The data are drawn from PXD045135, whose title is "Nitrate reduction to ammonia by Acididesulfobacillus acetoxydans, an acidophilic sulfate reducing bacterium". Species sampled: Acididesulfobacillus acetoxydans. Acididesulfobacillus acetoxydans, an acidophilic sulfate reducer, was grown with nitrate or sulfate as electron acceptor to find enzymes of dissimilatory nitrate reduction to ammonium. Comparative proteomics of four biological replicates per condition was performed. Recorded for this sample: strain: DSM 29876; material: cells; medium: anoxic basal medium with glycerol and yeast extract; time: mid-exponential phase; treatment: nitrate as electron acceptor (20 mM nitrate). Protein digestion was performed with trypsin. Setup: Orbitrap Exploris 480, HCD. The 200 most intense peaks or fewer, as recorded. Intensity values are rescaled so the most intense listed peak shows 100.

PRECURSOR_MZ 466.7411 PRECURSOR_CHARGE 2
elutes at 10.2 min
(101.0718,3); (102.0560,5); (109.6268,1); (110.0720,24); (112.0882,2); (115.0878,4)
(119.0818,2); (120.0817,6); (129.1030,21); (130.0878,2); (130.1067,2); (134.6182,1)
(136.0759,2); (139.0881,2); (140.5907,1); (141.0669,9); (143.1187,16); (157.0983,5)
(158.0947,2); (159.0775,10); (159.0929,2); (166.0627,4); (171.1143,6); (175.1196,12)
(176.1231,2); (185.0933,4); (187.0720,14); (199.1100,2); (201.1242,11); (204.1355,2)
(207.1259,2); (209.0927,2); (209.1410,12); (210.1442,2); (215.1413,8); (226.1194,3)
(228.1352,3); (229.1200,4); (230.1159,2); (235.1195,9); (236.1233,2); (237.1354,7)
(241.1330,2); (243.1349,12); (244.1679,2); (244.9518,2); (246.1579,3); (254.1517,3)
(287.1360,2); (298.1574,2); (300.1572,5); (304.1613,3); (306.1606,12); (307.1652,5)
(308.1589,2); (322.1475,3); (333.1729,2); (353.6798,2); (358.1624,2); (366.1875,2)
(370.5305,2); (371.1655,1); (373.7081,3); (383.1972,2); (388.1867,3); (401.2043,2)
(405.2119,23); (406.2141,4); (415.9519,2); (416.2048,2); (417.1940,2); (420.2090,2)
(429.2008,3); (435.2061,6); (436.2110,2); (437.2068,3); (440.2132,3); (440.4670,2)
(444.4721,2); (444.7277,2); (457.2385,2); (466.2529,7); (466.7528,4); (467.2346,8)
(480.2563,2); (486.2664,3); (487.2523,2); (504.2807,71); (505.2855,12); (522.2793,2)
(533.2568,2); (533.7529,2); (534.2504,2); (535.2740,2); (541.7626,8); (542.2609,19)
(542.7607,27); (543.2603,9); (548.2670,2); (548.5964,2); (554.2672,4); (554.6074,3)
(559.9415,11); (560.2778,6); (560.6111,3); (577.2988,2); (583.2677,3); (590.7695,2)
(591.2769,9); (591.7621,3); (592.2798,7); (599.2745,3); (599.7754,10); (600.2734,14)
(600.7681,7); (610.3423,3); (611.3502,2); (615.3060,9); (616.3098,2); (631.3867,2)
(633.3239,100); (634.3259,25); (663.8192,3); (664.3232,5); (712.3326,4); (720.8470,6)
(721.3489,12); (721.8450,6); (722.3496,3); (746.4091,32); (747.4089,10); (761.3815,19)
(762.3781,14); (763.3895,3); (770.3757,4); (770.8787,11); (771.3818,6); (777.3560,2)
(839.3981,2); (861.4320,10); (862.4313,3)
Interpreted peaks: 102.0560 = Imm-E, 112.0882 = Imm-R-NH3, 159.0775 = a2+, 187.0720 = b2+, 287.1360 = y2-NH3+, 300.1572 = b3+, 304.1613 = y2+, 308.1589 = y5-H2O++, 358.1624 = internal DIE, 373.7081 = y6++, 388.1867 = y3-NH3+, 401.2043 = a4+, 405.2119 = y3+, 406.2141 = y3+ isotope, 429.2008 = b4+, 486.2664 = y4-H2O+, 487.2523 = y4-NH3+, 504.2807 = y4+, 505.2855 = y4+ isotope, 633.3239 = y5+, 634.3259 = y5+ isotope, 746.4091 = y6+, 747.4089 = y6+ isotope, 861.4320 = y7+, 862.4313 = y7+ isotope
Matches:
  ADIEVTRE (0.99)
Mods: none; Monoisotopic mass: 931.4611 Da; Error: +7.0 ppm; Share of listed intensity explained: 37%; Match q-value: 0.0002; From protein: Uncharacterized protein (DEACI_0770, A0A8S0XBU8); Location: 98-105; Organism: Acididesulfobacillus acetoxydans; Order taken from the database: R7-E8